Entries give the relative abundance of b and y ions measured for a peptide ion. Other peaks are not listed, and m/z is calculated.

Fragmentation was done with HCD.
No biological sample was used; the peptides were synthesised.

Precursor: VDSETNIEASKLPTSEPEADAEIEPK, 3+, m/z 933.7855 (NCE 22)
mz 147.113 intensity 10 [y(1)]
mz 187.108 intensity 46 [y(3)^2]
mz 215.103 intensity 166 [b(2)]
mz 244.166 intensity 310 [y(2)]
mz 302.135 intensity 83 [b(3)]
mz 373.208 intensity 80 [y(3)]
mz 431.177 intensity 123 [b(4)]
mz 486.292 intensity 60 [y(4)]
mz 532.225 intensity 94 [b(5)]
mz 549.769 intensity 1000 [y(10)^2]
mz 587.783 intensity 23 [b(11)^2]
mz 614.291 intensity 16 [y(11)^2]
mz 615.335 intensity 25 [y(5)]
mz 644.325 intensity 72 [b(12)^2]
mz 646.268 intensity 147 [b(6)]
mz 686.372 intensity 90 [y(6)]
mz 692.851 intensity 17 [b(13)^2]
mz 743.375 intensity 120 [b(14)^2]
mz 756.857 intensity 596 [y(14)^2]
mz 759.352 intensity 400 [b(7)]
mz 786.891 intensity 52 [b(15)^2]
mz 801.399 intensity 89 [y(7)]
mz 813.399 intensity 118 [y(15)^2]
mz 851.413 intensity 359 [b(16)^2]
mz 872.436 intensity 113 [y(8)]
mz 877.446 intensity 134 [y(16)^2]
mz 888.395 intensity 122 [b(8)]
mz 920.962 intensity 202 [y(17)^2]
mz 956.481 intensity 264 [y(18)^2]
mz 959.432 intensity 59 [b(9)]
mz 1001.479 intensity 59 [y(9)]
mz 1021.002 intensity 540 [y(19)^2]
mz 1046.464 intensity 58 [b(10)]
mz 1077.544 intensity 107 [y(20)^2]
mz 1098.531 intensity 949 [y(10)]
mz 1134.566 intensity 110 [y(21)^2]
mz 1174.559 intensity 82 [b(11)]
mz 1185.090 intensity 106 [y(22)^2]
mz 1227.574 intensity 73 [y(11)]
mz 1287.643 intensity 271 [b(12)]
mz 1293.127 intensity 24 [y(24)^2]
mz 1314.606 intensity 87 [y(12)]
mz 1415.654 intensity 37 [y(13)]
mz 1485.743 intensity 35 [b(14)]
mz 1512.706 intensity 167 [y(14)]
mz 1625.791 intensity 19 [y(15)]
mz 1701.818 intensity 68 [b(16)]

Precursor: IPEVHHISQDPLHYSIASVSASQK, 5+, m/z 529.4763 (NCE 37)
mz 147.113 intensity 411 [y(1)]
mz 211.144 intensity 314 [b(2)]
mz 260.640 intensity 66 [y(5)^2]
mz 275.171 intensity 114 [y(2)]
mz 310.174 intensity 70 [y(6)^2]
mz 340.187 intensity 53 [b(3)]
mz 357.190 intensity 73 [b(6)^2]
mz 362.203 intensity 351 [y(3)]
mz 413.732 intensity 49 [b(7)^2]
mz 433.241 intensity 342 [y(4)]
mz 501.928 intensity 49 [b(13)^3]
mz 520.273 intensity 1000 [y(5)]
mz 521.277 intensity 309 [b(9)^2]
mz 556.283 intensity 81 [b(14)^3]
mz 578.791 intensity 102 [b(10)^2]
mz 585.293 intensity 149 [b(15)^3]
mz 619.341 intensity 114 [y(6)]
mz 627.317 intensity 131 [b(11)^2]
mz 683.859 intensity 64 [b(12)^2]
mz 706.373 intensity 67 [y(7)]
mz 713.373 intensity 138 [b(6)]
mz 744.396 intensity 82 [y(14)^2]
mz 752.389 intensity 128 [b(13)^2]
mz 761.390 intensity 40 [b(21)^3]
mz 826.457 intensity 52 [b(7)]
mz 877.436 intensity 106 [b(15)^2]
mz 890.494 intensity 39 [y(9)]
mz 969.497 intensity 44 [b(17)^2]
mz 1156.575 intensity 68 [b(10)]
mz 1253.627 intensity 59 [b(11)]
mz 1366.711 intensity 71 [b(12)]

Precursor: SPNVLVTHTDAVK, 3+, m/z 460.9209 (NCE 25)
mz 147.113 intensity 143 [y(1)]
mz 185.092 intensity 194 [b(2)]
mz 246.181 intensity 17 [y(2)]
mz 299.135 intensity 50 [b(3)]
mz 317.218 intensity 64 [y(3)]
mz 335.680 intensity 74 [y(6)^2]
mz 386.203 intensity 130 [y(7)^2]
mz 398.203 intensity 99 [b(4)]
mz 424.735 intensity 16 [b(8)^2]
mz 432.245 intensity 1000 [y(4)]
mz 435.738 intensity 154 [y(8)^2]
mz 475.259 intensity 8 [b(9)^2]
mz 492.280 intensity 452 [y(9)^2]
mz 511.287 intensity 47 [b(5)]
mz 532.772 intensity 32 [b(10)^2]
mz 533.293 intensity 128 [y(5)]
mz 541.814 intensity 208 [y(10)^2]
mz 568.291 intensity 52 [b(11)^2]
mz 598.835 intensity 409 [y(11)^2]
mz 610.356 intensity 20 [b(6)]
mz 647.362 intensity 91 [y(12)^2]
mz 670.352 intensity 90 [y(6)]
mz 711.404 intensity 10 [b(7)]
mz 771.400 intensity 178 [y(7)]
mz 870.468 intensity 118 [y(8)]
mz 983.552 intensity 96 [y(9)]
mz 1064.537 intensity 4 [b(10)]
mz 1135.574 intensity 18 [b(11)]

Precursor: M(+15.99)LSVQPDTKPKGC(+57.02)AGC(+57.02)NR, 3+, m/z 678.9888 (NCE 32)
mz 175.119 intensity 77 [y(1)]
mz 261.127 intensity 402 [b(2)]
mz 348.159 intensity 76 [b(3)]
mz 447.227 intensity 43 [b(4)]
mz 506.214 intensity 56 [y(4)]
mz 510.229 intensity 208 [y(9)^2]
mz 574.277 intensity 51 [y(10)^2]
mz 577.251 intensity 41 [y(5)]
mz 624.800 intensity 280 [y(11)^2]
mz 682.314 intensity 70 [y(12)^2]
mz 730.840 intensity 1000 [y(13)^2]
mz 737.282 intensity 53 [y(6)]
mz 787.365 intensity 151 [b(7)]
mz 794.303 intensity 164 [y(7)]
mz 794.870 intensity 88 [y(14)^2]
mz 844.404 intensity 161 [y(15)^2]
mz 887.920 intensity 624 [y(16)^2]
mz 888.413 intensity 633 [b(8)]
mz 922.398 intensity 45 [y(8)]
mz 944.462 intensity 48 [y(17)^2]
mz 1019.451 intensity 500 [y(9)]
mz 1460.673 intensity 103 [y(13)]

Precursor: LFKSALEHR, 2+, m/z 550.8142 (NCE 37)
mz 175.119 intensity 211 [y(1)]
mz 261.160 intensity 26 [b(2)]
mz 312.178 intensity 312 [y(2)]
mz 313.174 intensity 28 [y(5)^2]
mz 356.690 intensity 7 [y(6)^2]
mz 420.738 intensity 176 [y(7)^2]
mz 441.220 intensity 69 [y(3)]
mz 476.287 intensity 31 [b(4)]
mz 494.272 intensity 61 [y(8)^2]
mz 554.305 intensity 114 [y(4)]
mz 625.342 intensity 239 [y(5)]
mz 712.374 intensity 1000 [y(6)]
mz 840.469 intensity 401 [y(7)]
mz 987.537 intensity 55 [y(8)]

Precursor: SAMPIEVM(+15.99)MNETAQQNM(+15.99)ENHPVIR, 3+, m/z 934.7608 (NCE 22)
mz 159.076 intensity 124 [b(2)]
mz 175.119 intensity 73 [y(1)]
mz 290.117 intensity 149 [b(3)]
mz 387.170 intensity 78 [b(4)]
mz 484.324 intensity 118 [y(4)]
mz 500.254 intensity 81 [b(5)]
mz 563.277 intensity 21 [y(9)^2]
mz 627.306 intensity 41 [y(10)^2]
mz 629.296 intensity 80 [b(6)]
mz 691.336 intensity 34 [y(11)^2]
mz 726.854 intensity 36 [y(12)^2]
mz 728.365 intensity 64 [b(7)]
mz 735.426 intensity 23 [y(6)]
mz 777.378 intensity 48 [y(13)^2]
mz 841.899 intensity 36 [y(14)^2]
mz 898.921 intensity 122 [y(15)^2]
mz 964.441 intensity 149 [y(16)^2]
mz 1006.441 intensity 69 [b(9)]
mz 1037.959 intensity 317 [y(17)^2]
mz 1087.493 intensity 335 [y(18)^2]
mz 1125.547 intensity 21 [y(9)]
mz 1152.014 intensity 312 [y(19)^2]
mz 1208.556 intensity 122 [y(20)^2]
mz 1257.083 intensity 1000 [y(21)^2]

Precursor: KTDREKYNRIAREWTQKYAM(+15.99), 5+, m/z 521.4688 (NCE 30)
mz 166.053 intensity 237 [y(1)]
mz 173.092 intensity 15 [b(3)^2]
mz 237.090 intensity 40 [y(2)]
mz 518.265 intensity 1000 [b(8)^2]
mz 561.619 intensity 10 [y(13)^3]
mz 692.696 intensity 63 [b(16)^3]
mz 735.394 intensity 31 [b(17)^3]
mz 753.720 intensity 16 [y(17)^3]

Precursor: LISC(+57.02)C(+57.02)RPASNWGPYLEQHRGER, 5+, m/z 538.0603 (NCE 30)
mz 175.119 intensity 54 [y(1)]
mz 227.175 intensity 112 [b(2)]
mz 327.675 intensity 6 [y(5)^2]
mz 361.183 intensity 5 [y(3)]
mz 391.704 intensity 43 [y(6)^2]
mz 428.886 intensity 215 [y(10)^3]
mz 447.893 intensity 40 [y(11)^3]
mz 456.226 intensity 104 [y(7)^2]
mz 512.768 intensity 231 [y(8)^2]
mz 594.299 intensity 365 [y(9)^2]
mz 642.826 intensity 1000 [y(10)^2]
mz 671.337 intensity 458 [y(11)^2]
mz 701.821 intensity 18 [b(12)^2]
mz 738.352 intensity 98 [y(18)^3]
mz 764.376 intensity 57 [y(12)^2]
mz 791.696 intensity 22 [y(19)^3]
mz 820.706 intensity 58 [y(20)^3]